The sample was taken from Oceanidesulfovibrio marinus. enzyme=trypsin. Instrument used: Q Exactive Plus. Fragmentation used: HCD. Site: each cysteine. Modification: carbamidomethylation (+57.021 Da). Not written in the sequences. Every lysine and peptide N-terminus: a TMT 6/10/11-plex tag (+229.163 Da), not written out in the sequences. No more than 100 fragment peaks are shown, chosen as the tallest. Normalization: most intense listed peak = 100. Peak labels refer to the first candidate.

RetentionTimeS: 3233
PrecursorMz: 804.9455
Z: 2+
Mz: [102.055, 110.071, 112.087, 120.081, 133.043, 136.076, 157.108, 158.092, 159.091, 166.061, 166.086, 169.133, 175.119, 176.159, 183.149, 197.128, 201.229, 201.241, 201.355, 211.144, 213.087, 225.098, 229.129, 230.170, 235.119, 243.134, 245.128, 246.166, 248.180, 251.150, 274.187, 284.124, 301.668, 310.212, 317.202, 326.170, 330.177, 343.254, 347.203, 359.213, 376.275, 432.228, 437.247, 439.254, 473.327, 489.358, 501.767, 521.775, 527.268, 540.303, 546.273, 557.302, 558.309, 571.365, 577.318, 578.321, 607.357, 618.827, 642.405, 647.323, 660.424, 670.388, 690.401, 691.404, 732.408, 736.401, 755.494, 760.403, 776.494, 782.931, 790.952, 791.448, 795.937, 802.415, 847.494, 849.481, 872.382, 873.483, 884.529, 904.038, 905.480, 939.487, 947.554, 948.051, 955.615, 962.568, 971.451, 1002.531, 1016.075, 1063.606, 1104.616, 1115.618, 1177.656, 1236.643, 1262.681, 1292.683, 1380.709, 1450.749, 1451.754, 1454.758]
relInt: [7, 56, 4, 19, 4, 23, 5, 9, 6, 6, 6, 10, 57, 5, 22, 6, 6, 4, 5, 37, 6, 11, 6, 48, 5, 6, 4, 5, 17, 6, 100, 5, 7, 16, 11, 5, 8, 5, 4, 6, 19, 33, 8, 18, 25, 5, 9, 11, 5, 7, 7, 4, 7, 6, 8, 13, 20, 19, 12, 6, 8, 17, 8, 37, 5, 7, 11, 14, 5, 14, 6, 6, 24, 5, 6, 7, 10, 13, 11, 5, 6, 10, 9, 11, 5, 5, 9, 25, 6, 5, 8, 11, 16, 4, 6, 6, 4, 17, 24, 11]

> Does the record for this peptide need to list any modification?
None.

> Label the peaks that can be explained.
m/z 175.12: y1 +R
m/z 347.20: y3 +TA
m/z 607.36: y5 +LF
m/z 736.40: y6 +E
m/z 849.48: y7 +I
m/z 962.57: y8 +L
m/z 1063.61: y9 +T
m/z 1177.66: y10 +N
m/z 1292.68: y11 +D
m/z 317.20: b1 +S
m/z 432.23: b2 +D
m/z 546.27: b3 +N
m/z 647.32: b4 +T
m/z 760.40: b5 +L
m/z 873.48: b6 +I
m/z 1002.53: b7 +E
m/z 1115.62: b8 +L
m/z 1262.68: b9 +F
m/z 157.11: y1-18
m/z 158.09: y1-17
m/z 229.13: y2-17
m/z 330.18: y3-17
m/z 732.41: a5
m/z 795.94: p-18^2
m/z 102.06: immonium E
m/z 112.09: immonium R-17
m/z 120.08: immonium F
m/z 230.17: tag ion

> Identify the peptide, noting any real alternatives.
SDNTLIELFTAR
Certainty: very strong, 99%
Other candidates: none found

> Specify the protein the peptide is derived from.
Lactate utilization protein (DQK91_10510, A0A6P1ZIQ6), residues 2 to 13.

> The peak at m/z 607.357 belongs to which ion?
Assignment for m/z 607.357: y5, i.e. the last 5 residues (LFTAR), charge 1+.